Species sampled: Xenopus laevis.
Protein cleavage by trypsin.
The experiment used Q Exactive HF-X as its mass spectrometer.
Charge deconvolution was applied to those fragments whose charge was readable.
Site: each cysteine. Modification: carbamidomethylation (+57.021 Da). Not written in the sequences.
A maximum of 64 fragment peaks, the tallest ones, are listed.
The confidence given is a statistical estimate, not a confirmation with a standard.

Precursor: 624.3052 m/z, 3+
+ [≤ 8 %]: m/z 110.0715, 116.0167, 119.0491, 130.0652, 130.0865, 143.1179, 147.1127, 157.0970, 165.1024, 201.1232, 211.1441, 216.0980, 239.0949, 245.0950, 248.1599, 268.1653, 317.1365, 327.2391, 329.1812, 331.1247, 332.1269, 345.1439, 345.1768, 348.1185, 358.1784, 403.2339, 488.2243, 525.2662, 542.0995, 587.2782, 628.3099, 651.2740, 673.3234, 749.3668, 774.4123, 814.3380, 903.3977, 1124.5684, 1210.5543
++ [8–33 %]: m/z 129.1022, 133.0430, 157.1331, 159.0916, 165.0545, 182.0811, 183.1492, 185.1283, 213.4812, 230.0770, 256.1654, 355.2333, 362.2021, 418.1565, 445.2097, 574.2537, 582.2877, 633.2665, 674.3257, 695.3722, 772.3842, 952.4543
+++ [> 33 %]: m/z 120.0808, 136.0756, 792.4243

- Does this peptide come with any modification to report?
  No, none.

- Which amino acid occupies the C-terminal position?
  Lysine, written K.

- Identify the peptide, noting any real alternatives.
  IAAVSTNDFCPLGYNTK (prob. 99%)

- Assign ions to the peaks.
  120.0808 → Imm-F
129.1022 → y1-H2O
130.0865 → y1-NH3
133.0430 → Imm-C(cam)
136.0756 → Imm-Y
147.1127 → y1
157.1331 → a2
183.1492 → internal PL-CO
185.1283 → b2
211.1441 → internal PL
216.0980 → internal TN
230.0770 → internal ND
248.1599 → y2
256.1654 → b3
268.1653 → internal PLG
327.2391 → a4
329.1812 → internal AAVS
331.1247 → internal TND
345.1768 → y3-NH3
355.2333 → b4
362.2021 → y3
418.1565 → internal STND
525.2662 → y4
582.2877 → y5
695.3722 → y6
772.3842 → b8
774.4123 → y7-H2O
792.4243 → y7
952.4543 → y8